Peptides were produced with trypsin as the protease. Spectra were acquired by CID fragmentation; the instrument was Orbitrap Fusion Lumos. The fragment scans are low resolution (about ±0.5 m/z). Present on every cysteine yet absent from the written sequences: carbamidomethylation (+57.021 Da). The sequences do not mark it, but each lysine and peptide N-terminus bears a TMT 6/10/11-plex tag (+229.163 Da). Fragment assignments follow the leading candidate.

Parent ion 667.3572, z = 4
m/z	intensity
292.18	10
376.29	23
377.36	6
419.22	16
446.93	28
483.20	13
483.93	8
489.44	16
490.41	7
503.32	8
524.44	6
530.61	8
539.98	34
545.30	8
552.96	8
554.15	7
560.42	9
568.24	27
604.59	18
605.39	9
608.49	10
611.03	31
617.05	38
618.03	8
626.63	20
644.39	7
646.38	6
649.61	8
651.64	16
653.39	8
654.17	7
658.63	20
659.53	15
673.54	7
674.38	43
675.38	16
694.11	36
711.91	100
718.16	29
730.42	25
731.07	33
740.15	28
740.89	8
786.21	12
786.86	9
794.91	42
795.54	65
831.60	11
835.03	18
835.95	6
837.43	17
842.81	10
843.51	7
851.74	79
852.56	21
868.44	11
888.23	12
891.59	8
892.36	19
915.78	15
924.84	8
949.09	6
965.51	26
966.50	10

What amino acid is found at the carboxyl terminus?
Lysine, K.

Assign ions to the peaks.
376.29 = y1, 892.36 = y5, 446.93 = y5^2, 503.32 = y6^2, 552.96 = y7^2, 617.05 = y8^2, 673.54 = y9^2, 730.42 = y10^2, 794.91 = y11^2, 530.61 = y11^3, 851.74 = y12^2, 915.78 = y13^2, 611.03 = y13^3, 545.30 = b3, 674.38 = b4, 837.43 = b5, 965.51 = b6, 539.98 = b7^2, 718.16 = b10^2, 831.60 = b12^2, 888.23 = b13^2, 646.38 = a4, 377.36 = y1+i, 675.38 = b4+i, 966.50 = b6+i

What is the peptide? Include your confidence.
SDLEYQLENIQVLYSHEK (99%)